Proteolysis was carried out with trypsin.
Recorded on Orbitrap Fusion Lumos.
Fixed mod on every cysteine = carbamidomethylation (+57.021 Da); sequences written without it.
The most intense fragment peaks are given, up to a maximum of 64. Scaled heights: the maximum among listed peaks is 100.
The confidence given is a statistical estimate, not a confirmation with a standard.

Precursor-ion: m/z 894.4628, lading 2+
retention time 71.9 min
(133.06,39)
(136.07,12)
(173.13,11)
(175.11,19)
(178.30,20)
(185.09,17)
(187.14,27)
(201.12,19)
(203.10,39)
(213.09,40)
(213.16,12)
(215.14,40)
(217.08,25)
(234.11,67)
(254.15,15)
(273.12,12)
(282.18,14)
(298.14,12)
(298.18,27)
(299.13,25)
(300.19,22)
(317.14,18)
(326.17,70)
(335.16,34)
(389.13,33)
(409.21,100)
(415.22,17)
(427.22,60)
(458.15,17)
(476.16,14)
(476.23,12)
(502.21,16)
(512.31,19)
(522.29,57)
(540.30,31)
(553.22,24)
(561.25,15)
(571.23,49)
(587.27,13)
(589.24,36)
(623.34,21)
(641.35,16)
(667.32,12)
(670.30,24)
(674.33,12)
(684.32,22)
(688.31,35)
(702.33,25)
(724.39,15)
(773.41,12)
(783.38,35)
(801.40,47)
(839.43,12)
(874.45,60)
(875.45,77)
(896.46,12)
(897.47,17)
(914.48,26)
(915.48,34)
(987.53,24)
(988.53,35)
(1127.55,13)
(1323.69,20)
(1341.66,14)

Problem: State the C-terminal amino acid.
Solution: Asparagine, i.e. N.

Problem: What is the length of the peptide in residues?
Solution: 17 residues.

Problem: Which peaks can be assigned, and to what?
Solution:
m/z 133.06: y(1)
m/z 187.14: a(2)
m/z 215.14: b(2)
m/z 217.08: y(2)-NH3
m/z 234.11: y(2)
m/z 254.15: b(3)-H2O
m/z 282.18: int(SIV-H2O)
m/z 300.19: int(SIV)
m/z 317.14: y(3)-H2O
m/z 326.17: int(LPD)
m/z 335.16: y(3)
m/z 389.13: int(TGDD)
m/z 415.22: int(DSIV)
m/z 427.22: int(PDLT)
m/z 502.21: b(5)
m/z 540.30: int(PDLTI)
m/z 561.25: a(6)
m/z 571.23: b(6)-H2O
m/z 589.24: b(6)
m/z 641.35: int(PDLTIT)
m/z 674.33: a(7)
m/z 684.32: b(7)-H2O
m/z 702.33: b(7)
m/z 783.38: b(8)-H2O
m/z 801.40: b(8)
m/z 874.45: y(8)
m/z 896.46: b(9)-H2O
m/z 914.48: b(9)
m/z 987.53: y(9)

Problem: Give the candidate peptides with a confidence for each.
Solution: ITGDDSIVLPDLTITTN
Posterior probability: 99%